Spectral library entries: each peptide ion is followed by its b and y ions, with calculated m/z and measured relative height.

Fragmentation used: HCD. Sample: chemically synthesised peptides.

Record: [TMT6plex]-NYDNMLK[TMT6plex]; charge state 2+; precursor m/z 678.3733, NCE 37
344.213	80	b1
376.276	100	y1
489.360	44	y2
507.276	21	b2
620.400	23	y3
622.303	99	b3
734.443	62	y4
736.346	45	b4
849.470	20	y5
867.387	36	b5
980.471	24	b6
1012.534	15	y6

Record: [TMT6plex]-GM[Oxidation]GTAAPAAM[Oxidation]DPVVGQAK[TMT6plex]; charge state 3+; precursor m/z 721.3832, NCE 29
288.189	1	y3(2+)
366.234	2	y5(2+)
376.276	32	y1
447.313	29	y2
464.295	27	y7(2+)
521.808	2	y8(2+)
575.371	17	y3
592.296	4	b4
632.393	100	y4
663.333	17	b5
714.890	6	y12(2+)
731.461	50	y5
734.370	95	b6
830.530	7	y6
902.460	21	b8
927.582	35	y7
973.497	19	b9
1042.609	10	y8
1120.533	14	b10
1189.645	2	y9
1235.560	34	b11

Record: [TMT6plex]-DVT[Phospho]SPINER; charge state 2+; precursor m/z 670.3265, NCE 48
175.119	75	y1
304.162	12	y2
345.197	100	b1
418.204	8	y3
444.266	23	b2
531.289	4	y4
628.341	17	y5
715.373	8	y6

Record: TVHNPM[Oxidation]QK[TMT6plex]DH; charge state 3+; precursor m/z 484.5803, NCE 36
156.077	100	y1
201.123	11	b2
271.104	27	y2
338.182	45	b3
378.714	6	y4(2+)
452.225	39	b4
500.758	61	y6(2+)
549.278	26	b5
557.779	34	y7(2+)
626.309	15	y8(2+)
628.362	19	y3
756.420	23	y4
1000.508	23	y6

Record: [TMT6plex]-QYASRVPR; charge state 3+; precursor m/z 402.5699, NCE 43
175.119	51	y1
264.174	3	y4(2+)
272.172	42	y2
307.690	3	y5(2+)
343.209	5	y6(2+)
358.229	100	b1
371.240	16	y3
418.235	27	b5(2+)
424.741	7	y7(2+)
521.292	38	b2
592.329	16	b3
679.361	7	b4
685.410	3	y6
848.474	2	y7

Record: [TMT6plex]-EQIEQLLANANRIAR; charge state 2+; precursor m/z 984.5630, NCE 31
175.119	64	y1
359.213	25	b1
359.240	8	y3
487.271	41	b2
515.341	7	y4
600.355	25	b3
620.368	20	y11(2+)
629.384	4	y5
684.889	3	y12(2+)
700.421	9	y6
729.398	61	b4
741.431	7	y13(2+)
805.447	100	b12(2+)
814.464	6	y7
857.457	27	b5
861.989	11	b13(2+)
885.501	13	y8
897.507	29	b14(2+)
970.541	30	b6
998.585	11	y9
1083.625	23	b7
1111.669	7	y10
1154.662	11	b8
1239.728	16	y11
1368.771	5	y12

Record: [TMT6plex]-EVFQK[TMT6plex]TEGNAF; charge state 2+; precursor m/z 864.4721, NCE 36
166.086	5	y1
237.123	2	y2
359.213	84	b1
458.281	52	b2
545.837	26	b5(2+)
596.361	19	b6(2+)
605.350	36	b3
660.882	50	b7(2+)
689.393	27	b8(2+)
733.408	37	b4
746.414	100	b9(2+)
781.933	32	b10(2+)
995.536	20	y7
1090.666	4	b5
1123.594	12	y8
1191.714	2	b6
1270.663	21	y9
1320.756	2	b7
1369.731	14	y10

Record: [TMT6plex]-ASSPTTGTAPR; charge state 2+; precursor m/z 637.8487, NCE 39
175.119	73	y1
272.172	70	y2
301.207	96	b1
343.209	33	y3
388.239	61	b2
475.271	100	b3
501.278	33	y5
602.326	19	y6
673.372	34	b5
774.419	27	b6
800.426	82	y8
831.441	27	b7
887.458	45	y9
932.489	76	b8
974.490	85	y10
1003.526	46	b9

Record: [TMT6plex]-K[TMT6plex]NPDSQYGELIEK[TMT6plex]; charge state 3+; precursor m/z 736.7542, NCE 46
294.218	11	b1(2+)
351.239	21	b2(2+)
376.276	53	y1
399.766	9	b3(2+)
457.279	100	b4(2+)
500.795	18	b5(2+)
505.318	41	y2
564.824	26	b6(2+)
587.428	20	b1
618.402	21	y3
646.356	6	b7(2+)
674.867	7	b8(2+)
701.471	19	b2
731.486	11	y4
739.388	7	b9(2+)
913.551	17	b4
917.551	7	y6
1000.583	6	b5
1128.641	6	b6